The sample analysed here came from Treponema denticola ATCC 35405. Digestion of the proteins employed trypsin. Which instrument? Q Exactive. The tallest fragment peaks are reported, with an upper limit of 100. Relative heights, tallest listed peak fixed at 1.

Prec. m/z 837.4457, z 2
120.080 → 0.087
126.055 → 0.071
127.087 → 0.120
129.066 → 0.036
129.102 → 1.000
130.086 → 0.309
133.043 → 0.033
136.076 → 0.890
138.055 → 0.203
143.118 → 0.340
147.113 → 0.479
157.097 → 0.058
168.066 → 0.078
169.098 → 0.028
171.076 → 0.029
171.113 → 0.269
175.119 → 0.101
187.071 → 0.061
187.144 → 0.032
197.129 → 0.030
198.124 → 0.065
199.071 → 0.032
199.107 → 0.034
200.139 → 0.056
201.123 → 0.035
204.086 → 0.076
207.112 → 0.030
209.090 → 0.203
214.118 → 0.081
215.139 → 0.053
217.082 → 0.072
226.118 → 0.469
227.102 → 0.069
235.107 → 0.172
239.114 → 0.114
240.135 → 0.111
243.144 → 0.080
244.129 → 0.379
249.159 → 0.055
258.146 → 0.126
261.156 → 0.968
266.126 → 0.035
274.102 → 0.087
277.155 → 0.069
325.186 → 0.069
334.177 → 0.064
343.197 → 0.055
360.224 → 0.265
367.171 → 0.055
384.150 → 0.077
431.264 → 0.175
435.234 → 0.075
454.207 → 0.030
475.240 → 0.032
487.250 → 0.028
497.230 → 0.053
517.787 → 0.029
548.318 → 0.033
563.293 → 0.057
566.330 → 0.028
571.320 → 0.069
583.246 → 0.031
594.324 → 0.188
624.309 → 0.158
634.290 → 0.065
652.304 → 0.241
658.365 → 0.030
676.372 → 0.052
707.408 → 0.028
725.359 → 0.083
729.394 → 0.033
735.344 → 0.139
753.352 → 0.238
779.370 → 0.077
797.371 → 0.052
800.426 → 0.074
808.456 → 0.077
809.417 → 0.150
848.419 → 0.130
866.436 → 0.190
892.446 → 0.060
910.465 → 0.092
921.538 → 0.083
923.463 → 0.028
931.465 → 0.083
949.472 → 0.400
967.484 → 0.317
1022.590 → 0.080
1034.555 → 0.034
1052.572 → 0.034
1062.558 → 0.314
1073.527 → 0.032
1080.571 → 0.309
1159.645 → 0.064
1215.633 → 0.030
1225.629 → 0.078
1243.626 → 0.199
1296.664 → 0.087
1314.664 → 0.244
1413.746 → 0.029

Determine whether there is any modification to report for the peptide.
No.

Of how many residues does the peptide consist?
It has 16 residues.

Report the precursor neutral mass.
The neutral mass is 1672.877 Da, from (m/z − 1.00728) × 2.

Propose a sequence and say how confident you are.
GLSEGAHTLTIYAVNK, probability 99%

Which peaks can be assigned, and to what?
internal-GA: 129.066
y(1)-18: 129.102
y(1)-17: 130.086
immonium Y: 136.076
a(2): 143.118
y(1): 147.113
b(2): 171.113
internal-EG: 187.071
internal-TL-28: 187.144
internal-TL-18: 197.129
internal-SE-18: 199.071
internal-LS: 201.123
internal-YA-28: 207.112
internal-VN: 214.118
internal-TL: 215.139
internal-SE: 217.082
internal-YA: 235.107
internal-HT: 239.114
b(3)-18: 240.135
y(2)-18: 243.144
y(2)-17: 244.129
internal-IY-28: 249.159
b(3): 258.146
y(2): 261.156
internal-GAH: 266.126
internal-SEG: 274.102
internal-IY: 277.155
internal-YAV: 334.177
y(3)-17: 343.197
y(3): 360.224
internal-GAHT: 367.171
y(4): 431.264
b(10)-18(2+): 475.240
b(6)-18: 497.230
y(10)-18(2+): 571.320
y(5): 594.324
a(7): 624.309
b(7)-18: 634.290
b(7): 652.304
y(6): 707.408
a(8): 725.359
b(8)-18: 735.344
b(8): 753.352
y(15)-17(2+): 800.426
y(7): 808.456
b(9)-18: 848.419
b(9): 866.436
y(8): 921.538
b(10)-18: 949.472
b(10): 967.484
y(9): 1022.590
a(11): 1052.572
b(11)-18: 1062.558
b(11): 1080.571
y(10): 1159.645
a(12): 1215.633
b(12)-18: 1225.629
b(12): 1243.626
b(13)-18: 1296.664
b(13): 1314.664
b(14): 1413.746

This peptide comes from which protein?
BNR domain protein (TDE_2709, Q73J67), residues 425 to 440.

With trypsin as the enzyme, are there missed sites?
None.

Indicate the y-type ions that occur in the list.
y1, y2, y3, y4, y5, y6, y7, y8, y9 and y10.